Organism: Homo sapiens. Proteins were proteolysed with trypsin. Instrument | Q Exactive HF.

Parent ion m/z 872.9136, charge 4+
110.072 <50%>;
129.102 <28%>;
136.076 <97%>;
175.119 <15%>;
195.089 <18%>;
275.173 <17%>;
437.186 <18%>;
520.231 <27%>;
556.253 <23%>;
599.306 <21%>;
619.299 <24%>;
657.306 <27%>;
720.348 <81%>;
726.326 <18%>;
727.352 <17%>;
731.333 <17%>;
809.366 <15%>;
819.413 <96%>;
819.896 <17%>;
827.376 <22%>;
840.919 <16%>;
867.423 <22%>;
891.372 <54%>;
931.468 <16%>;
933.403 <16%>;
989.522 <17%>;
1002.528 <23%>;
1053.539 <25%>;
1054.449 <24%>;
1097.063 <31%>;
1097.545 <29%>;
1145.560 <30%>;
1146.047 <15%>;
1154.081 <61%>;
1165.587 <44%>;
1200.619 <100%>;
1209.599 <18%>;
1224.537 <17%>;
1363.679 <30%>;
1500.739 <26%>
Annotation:
y_1 +R	175.119
y_4 +NC(cam)A	520.231
y_5 +V	619.299
y_6 +T	720.348
y_7 +V	819.413
y_9 +GI	989.522
y_11 +PN	1200.619
y_12 +Y	1363.679
y_13 +H	1500.739
y_18(2+)	1053.539
y_19(2+) +S	1097.063
y_20(2+) +N	1154.081
b_2 +HG	195.089
b_5 +M(ox)TL	556.253
b_6 +T	657.306
b_8 +SM(ox)	891.372
y_16-NH3(2+)	931.468
y_20-NH3(2+)	1145.560
y_21-NH3(2+)	1209.599
b_7-H2O	726.326
b_8-CH4SO	827.376
b_8-H2O(2+)	437.186
imm H	110.072
imm Y	136.076
Interpretation: HGM(ox)TLTSM(ox)YQNSNIQIHHYPNGIVTVNC(cam)AR 0.99
Modified residues: oxidation on M3, oxidation on M8 and carbamidomethylation on C28; Formula: C147H230N46O47S3; Monoisotopic mass: 3487.6184 Da; Intensity explained: 73%; Bonds covered: 16 of 29; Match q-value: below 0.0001; Neutral mass: 3487.625 Da; Order not fixed by the main ion series: H1-G2, M3-L5, S7-M8, Y9-Q10, N13-H17, P20-N21, G22-I23, N27-A29